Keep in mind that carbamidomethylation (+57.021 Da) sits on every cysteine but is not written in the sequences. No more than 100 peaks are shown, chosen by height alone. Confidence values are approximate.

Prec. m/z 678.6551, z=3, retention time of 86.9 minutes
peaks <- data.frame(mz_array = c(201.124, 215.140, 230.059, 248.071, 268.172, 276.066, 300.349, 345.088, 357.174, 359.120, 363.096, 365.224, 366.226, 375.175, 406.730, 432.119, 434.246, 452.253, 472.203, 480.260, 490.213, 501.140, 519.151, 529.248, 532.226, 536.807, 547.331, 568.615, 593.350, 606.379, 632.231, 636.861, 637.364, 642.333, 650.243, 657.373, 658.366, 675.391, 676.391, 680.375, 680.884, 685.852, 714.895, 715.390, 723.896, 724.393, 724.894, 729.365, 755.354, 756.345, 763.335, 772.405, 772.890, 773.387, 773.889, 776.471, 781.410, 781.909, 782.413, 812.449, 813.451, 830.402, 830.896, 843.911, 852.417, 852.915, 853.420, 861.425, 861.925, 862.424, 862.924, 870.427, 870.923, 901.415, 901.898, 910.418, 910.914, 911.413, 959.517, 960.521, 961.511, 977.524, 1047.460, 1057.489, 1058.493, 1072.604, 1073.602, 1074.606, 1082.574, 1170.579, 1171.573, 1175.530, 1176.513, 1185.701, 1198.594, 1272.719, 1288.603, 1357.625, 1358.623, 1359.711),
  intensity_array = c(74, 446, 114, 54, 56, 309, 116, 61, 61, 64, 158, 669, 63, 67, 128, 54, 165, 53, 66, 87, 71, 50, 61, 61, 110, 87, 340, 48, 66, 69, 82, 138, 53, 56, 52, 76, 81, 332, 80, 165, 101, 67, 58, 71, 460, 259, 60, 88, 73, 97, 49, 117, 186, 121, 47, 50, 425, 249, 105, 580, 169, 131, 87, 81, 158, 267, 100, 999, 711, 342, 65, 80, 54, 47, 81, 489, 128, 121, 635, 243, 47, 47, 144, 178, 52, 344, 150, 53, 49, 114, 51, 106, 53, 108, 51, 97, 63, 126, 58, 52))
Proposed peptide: TLCDSSSLLFHQIS[Phospho]PSR[Label:13C(6)] (99%)
Modifications: phosphorylation on S14 and a heavy SILAC label on R17 | Elemental formula: C77[13C]6H135N24O31PS | Calculated monoisotopic mass: 2032.9385 Da | Error: +2.5 ppm | Bond coverage: 12 of 16 | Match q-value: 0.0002 | From protein: Zinc finger protein 33A (ZNF33A, Q06730)
Peak identities: int SL (201.124), b2 (215.140), int CD-CO (248.071), y2 (268.172), int CD (276.066), int CDS-H2O (345.088), int CDS (363.096), y3 (365.224), y3+i (366.226), b3 (375.175), y7-H3PO4(2+) (406.730), y4-H3PO4 (434.246), y8-H3PO4(2+) (480.260), y8(2+) (529.248), y4 (532.226), y9-H3PO4(2+) (536.807), y5-H3PO4 (547.331), y10-H3PO4(2+) (593.350), y11-H3PO4(2+) (636.861), y11-H3PO4(2+)+i (637.364), y10(2+) (642.333), y6-H3PO4 (675.391), y6-H3PO4+i (676.391), y12-H3PO4(2+) (680.375), y11(2+) (685.852), y13-H3PO4(2+) (723.896), y13-H3PO4(2+)+i (724.393), y13-H3PO4(2+)+2i (724.894), y12(2+) (729.365), y6-H2O (755.354), y6-NH3 (756.345), y13(2+) (772.890), y13(2+)+i (773.387), y13(2+)+2i (773.889), y14-H3PO4(2+) (781.410), y14-H3PO4(2+)+i (781.909), y14-H3PO4(2+)+2i (782.413), y7-H3PO4 (812.449), y7-H3PO4+i (813.451), y14(2+) (830.402), y14(2+)+i (830.896), y15-H3PO4(2+) (861.425), y15-H3PO4(2+)+i (861.925), y15-H3PO4(2+)+2i (862.424), y15-H3PO4(2+)+3i (862.924), y15-H2O(2+) (901.415), y15-NH3(2+) (901.898), y7 (910.418), y8-H3PO4 (959.517), y8-H3PO4+i (960.521), y8 (1057.489), y8+i (1058.493), y9-H3PO4 (1072.604), y9-H3PO4+i (1073.602), y9-H3PO4+2i (1074.606), y9 (1170.579), y9+i (1171.573), y10-H3PO4 (1185.701), y11-H3PO4 (1272.719)

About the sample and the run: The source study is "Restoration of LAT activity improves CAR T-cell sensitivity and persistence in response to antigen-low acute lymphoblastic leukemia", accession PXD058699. The biological material was derived from Homo sapiens. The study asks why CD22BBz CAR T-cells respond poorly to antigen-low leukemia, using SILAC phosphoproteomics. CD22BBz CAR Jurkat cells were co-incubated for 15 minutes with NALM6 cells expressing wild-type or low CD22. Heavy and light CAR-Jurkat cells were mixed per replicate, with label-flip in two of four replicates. Sample details: strain: Jurkat (CD22BBz CAR clone) co-incubated with NALM6; material: cells; time: 15 min co-incubation; extract: phosphopeptides (TiO2 and Fe-NTA enrichment); fraction: high pH fraction 11. The peptides result from digestion with trypsin. Precursors were fragmented using HCD; instrument: Q Exactive HF-X.